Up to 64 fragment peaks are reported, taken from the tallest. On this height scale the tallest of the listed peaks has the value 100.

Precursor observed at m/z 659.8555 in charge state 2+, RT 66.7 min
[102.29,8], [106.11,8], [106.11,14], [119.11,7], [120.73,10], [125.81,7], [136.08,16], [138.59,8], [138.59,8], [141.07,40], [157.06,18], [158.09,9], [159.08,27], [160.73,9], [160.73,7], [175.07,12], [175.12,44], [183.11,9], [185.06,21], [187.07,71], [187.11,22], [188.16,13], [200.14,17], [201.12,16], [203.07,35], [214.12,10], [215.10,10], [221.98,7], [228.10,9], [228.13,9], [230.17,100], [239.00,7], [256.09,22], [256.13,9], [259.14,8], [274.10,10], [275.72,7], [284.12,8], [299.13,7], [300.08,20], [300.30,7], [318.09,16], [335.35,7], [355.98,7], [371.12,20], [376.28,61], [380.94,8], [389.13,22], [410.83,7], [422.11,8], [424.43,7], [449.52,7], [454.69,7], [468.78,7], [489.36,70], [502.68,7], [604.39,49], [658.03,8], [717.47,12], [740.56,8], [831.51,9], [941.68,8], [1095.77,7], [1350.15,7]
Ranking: {"ADSDVNIDLK[+229.1629]": "secure, 99%"}
Molecular formula: C53[13C]4H96N13[15N]O21; Precursor error: -1.1 ppm; Intensity explained: 47%; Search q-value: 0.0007; Protein: Voltage-dependent anion-selective channel (porin, Q94920); Residues the ladder does not order: A1-D2
Peak labels:
mz,ion
230.17,tag ion
187.07,b_2
489.36,y_2
376.28,y_1
604.39,y_3
159.08,a_2
389.13,b_4
256.09,b_3-H2O
300.08,internal-DSD-H2O
371.12,b_4-H2O
318.09,internal-DSD
717.47,y_4
274.10,b_3
831.51,y_5

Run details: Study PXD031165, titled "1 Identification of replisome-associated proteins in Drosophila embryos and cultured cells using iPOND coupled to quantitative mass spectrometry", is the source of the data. The analysed material came from Drosophila melanogaster. Sample details: material: whole embryos; time: 3-5 h after egg laying (post-MZT); extract: iPOND streptavidin pull-down of EdU-labelled nascent chromatin; multiplexed conditions: EdU pulse and thymidine chase replicates. The proteins were cleaved with trypsin. Fragmentation was done with HCD.